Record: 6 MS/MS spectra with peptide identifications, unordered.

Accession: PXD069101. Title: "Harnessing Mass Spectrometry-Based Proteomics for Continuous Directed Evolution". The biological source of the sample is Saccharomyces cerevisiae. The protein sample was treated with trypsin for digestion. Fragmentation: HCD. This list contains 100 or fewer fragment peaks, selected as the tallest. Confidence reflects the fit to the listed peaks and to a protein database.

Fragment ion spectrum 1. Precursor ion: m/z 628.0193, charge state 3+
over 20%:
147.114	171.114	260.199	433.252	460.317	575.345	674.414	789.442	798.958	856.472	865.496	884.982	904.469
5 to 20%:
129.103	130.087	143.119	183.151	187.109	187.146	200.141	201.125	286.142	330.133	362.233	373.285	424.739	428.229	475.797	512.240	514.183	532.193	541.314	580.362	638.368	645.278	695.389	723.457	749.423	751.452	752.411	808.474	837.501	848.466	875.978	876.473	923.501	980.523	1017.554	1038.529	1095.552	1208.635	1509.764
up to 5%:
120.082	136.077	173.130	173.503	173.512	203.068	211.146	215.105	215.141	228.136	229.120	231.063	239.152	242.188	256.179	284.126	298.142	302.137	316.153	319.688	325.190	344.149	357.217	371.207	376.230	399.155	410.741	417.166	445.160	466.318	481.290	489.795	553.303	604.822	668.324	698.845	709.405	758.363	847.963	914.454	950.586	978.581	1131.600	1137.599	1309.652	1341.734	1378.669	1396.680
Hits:
1. LGDVRPLNIDDVDSIIK 0.99
Identified fragments: 129.103 y1-H2O, 130.087 y1-NH3, 143.119 a2, 147.114 y1, 171.114 b2, 173.130 int SI-CO, 183.151 int PL-CO, 187.109 int DV-CO, 187.146 y3^2, 200.141 int LN-CO, 201.125 int SI, 203.068 int DS, 211.146 int PL, 215.105 int DV, 228.136 int LN, 229.120 int ID, 231.063 int DD, 242.188 y2-H2O, 256.179 int VR, 260.199 y2, 284.126 int VDS-H2O, 286.142 b3, 298.142 int DSI-H2O, 302.137 int VDS, 316.153 int DSI, 319.688 b6^2, 325.190 int PLN, 330.133 int DDV, 344.149 int IDD, 371.207 int DVR, 373.285 y3, 376.230 b7^2, 417.166 int DVDS, 424.739 b8-NH3^2, 428.229 int GDVR, 433.252 b8^2, 445.160 int DDVD, 460.317 y4, 466.318 int VRPL, 481.290 int RPLN, 489.795 b9^2, 541.314 b5, 553.303 int PLNID, 575.345 y5, 604.822 b11^2, 638.368 b6, 674.414 y6, 723.457 a7, 749.423 y13^2, 751.452 b7, 789.442 y7, 798.958 y14^2, 837.501 a8, 847.963 y15-NH3^2, 848.466 b8-NH3, 856.472 y15^2, 865.496 b8, 875.978 y16-H2O^2, 876.473 y16-NH3^2, 884.982 y16^2, 904.469 y8, 950.586 a9, 978.581 b9, 1017.554 y9, 1131.600 y10, 1208.635 b11, 1341.734 y12, 1509.764 b14

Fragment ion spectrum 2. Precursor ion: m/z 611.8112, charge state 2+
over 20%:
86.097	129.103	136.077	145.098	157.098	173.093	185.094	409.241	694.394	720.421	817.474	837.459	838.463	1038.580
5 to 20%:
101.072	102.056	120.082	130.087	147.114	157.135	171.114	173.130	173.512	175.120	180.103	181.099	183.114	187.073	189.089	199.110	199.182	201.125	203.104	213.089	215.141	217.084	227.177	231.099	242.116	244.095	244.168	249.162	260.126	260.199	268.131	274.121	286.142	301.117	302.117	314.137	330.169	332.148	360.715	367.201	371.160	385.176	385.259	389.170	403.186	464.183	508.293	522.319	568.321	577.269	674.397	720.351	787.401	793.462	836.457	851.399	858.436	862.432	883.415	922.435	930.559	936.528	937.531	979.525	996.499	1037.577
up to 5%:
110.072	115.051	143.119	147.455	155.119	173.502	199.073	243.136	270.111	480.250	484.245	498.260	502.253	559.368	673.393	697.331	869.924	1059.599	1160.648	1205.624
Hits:
1. GGEGEVSVFVSR 0.90
Identified fragments: 102.056 immonium E, 115.051 b2, 120.082 immonium F, 175.120 y1, 244.095 b3, 301.117 b4, 508.293 y4, 694.394 y6, 793.462 y7, 979.525 y9

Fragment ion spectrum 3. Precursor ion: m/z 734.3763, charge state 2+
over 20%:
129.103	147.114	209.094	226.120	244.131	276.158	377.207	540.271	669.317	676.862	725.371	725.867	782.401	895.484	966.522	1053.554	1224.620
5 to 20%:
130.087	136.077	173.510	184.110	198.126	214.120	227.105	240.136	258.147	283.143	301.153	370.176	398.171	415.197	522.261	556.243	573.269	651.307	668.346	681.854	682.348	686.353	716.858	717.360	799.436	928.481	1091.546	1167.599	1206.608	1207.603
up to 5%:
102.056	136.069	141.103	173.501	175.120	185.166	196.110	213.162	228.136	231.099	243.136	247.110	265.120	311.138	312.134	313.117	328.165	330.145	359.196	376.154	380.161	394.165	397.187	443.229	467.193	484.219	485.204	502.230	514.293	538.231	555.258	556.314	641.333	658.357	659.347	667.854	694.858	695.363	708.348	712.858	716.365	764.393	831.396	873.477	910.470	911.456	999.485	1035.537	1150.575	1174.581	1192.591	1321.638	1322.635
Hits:
1. DKGNSALLEYTEK 0.99
Identified fragments: 102.056 immonium E, 129.103 y1-H2O, 130.087 y1-NH3, 136.077 immonium Y, 147.114 y1, 226.120 b2-H2O, 227.105 b2-NH3, 231.099 int TE, 243.136 int LE, 244.131 b2, 247.110 int YT-H2O, 258.147 y2-H2O, 265.120 int YT, 276.158 y2, 283.143 b3-H2O, 301.153 b3, 330.145 int GNSA, 359.196 y3-H2O, 376.154 int EYT-H2O, 377.207 y3, 394.165 int EYT, 397.187 b4-H2O, 398.171 b4-NH3, 415.197 b4, 484.219 b5-H2O, 485.204 b5-NH3, 502.230 b5, 522.261 y4-H2O, 540.271 y4, 555.258 b6-H2O, 556.243 b6-NH3, 573.269 b6, 651.307 y5-H2O, 658.357 a7, 667.854 y12-H2O^2, 668.346 b7-H2O, 669.317 y5, 676.862 y12^2, 686.353 b7, 725.371 parent-H2O^2, 725.867 parent-NH3^2, 764.393 y6-H2O, 782.401 y6, 799.436 b8, 895.484 y7, 910.470 b9-H2O, 911.456 b9-NH3, 928.481 b9, 966.522 y8, 1035.537 y9-H2O, 1053.554 y9, 1091.546 b10, 1150.575 y10-NH3, 1167.599 y10, 1174.581 b11-H2O, 1192.591 b11, 1206.608 y11-H2O, 1207.603 y11-NH3, 1224.620 y11, 1321.638 b12, 1322.635 b12 13C

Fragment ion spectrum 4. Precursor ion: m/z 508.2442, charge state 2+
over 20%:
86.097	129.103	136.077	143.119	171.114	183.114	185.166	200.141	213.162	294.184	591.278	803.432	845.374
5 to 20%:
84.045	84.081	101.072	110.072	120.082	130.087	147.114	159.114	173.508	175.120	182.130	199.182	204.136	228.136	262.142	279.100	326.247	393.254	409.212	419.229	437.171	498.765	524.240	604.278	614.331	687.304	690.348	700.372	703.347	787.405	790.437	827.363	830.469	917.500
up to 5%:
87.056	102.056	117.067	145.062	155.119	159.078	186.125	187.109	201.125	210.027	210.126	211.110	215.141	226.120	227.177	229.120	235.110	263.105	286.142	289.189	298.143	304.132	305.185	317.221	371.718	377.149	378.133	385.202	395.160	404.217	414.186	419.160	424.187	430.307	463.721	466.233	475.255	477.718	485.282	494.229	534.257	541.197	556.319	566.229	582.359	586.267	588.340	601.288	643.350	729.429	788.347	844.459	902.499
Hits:
1. AVGTYDFDK 0.99
Identified fragments: 84.081 immonium K-NH3, 120.082 immonium F, 129.103 y1-H2O, 130.087 y1-NH3, 136.077 immonium Y, 143.119 a2, 147.114 y1, 171.114 b2, 200.141 a3, 210.126 b3-H2O, 228.136 b3, 262.142 y2, 378.133 int DFD, 409.212 y3, 414.186 y7-H2O^2, 437.171 int GTYD, 463.721 y8-H2O^2, 524.240 y4, 541.197 int YDFD, 687.304 y5, 788.347 y6, 827.363 y7-H2O, 845.374 y7

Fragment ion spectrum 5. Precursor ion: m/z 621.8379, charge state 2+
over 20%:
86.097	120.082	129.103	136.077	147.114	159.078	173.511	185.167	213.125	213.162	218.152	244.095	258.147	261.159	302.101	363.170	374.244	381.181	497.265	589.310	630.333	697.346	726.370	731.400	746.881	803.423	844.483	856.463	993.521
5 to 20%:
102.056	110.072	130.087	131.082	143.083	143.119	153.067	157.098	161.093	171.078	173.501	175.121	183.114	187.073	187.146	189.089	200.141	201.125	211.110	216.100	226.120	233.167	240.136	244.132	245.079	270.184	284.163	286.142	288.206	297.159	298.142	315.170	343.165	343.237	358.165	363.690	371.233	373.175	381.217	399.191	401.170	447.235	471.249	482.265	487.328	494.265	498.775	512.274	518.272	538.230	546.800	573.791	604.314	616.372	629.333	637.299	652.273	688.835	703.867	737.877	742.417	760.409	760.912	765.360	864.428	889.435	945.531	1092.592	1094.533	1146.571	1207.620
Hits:
1. [Gln->pyro-Glu]-QVSTLDELLNK 0.99
Identified fragments: 86.097 immonium L/I, 102.056 immonium E, 129.103 y1-H2O, 130.087 y1-NH3, 147.114 y1, 183.114 a2, 211.110 b2, 244.132 y2-NH3, 261.159 y2, 298.142 b3, 358.165 int LDE, 374.244 y3, 381.181 b4-H2O, 399.191 b4, 471.249 int LDEL, 487.328 y4, 494.265 b5-H2O, 512.274 b5, 616.372 y5, 731.400 y6, 844.483 y7, 945.531 y8

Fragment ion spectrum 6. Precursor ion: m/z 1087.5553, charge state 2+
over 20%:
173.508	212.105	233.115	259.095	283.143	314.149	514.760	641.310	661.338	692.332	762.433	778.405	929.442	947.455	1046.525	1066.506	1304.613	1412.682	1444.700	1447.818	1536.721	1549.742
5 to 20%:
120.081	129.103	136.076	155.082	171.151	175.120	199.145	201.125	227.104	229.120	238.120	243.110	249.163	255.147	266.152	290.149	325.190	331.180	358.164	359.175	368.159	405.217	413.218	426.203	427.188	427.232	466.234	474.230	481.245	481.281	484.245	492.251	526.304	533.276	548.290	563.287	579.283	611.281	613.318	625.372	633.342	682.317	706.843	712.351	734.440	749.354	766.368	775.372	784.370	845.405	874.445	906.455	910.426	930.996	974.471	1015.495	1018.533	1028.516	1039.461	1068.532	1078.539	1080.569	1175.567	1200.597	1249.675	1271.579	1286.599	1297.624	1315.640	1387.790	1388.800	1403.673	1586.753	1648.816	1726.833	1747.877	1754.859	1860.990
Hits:
1. GGQAIVVHPDYLYGAITEDR 0.99
Identified fragments: 136.076 immonium Y, 175.120 y1, 243.110 b3, 290.149 y2, 314.149 b4, 405.217 int LYGA, 427.232 b5, 526.304 b6, 625.372 b7, 706.843 y12^2, 734.440 a8, 762.433 b8, 766.368 y13-H2O^2, 775.372 y13^2, 874.445 y15^2, 930.996 y16^2, 1078.539 parent-H2O^2, 1200.597 y10, 1297.624 y11-H2O, 1315.640 y11, 1412.682 y12, 1549.742 y13, 1648.816 y14, 1747.877 y15, 1860.990 y16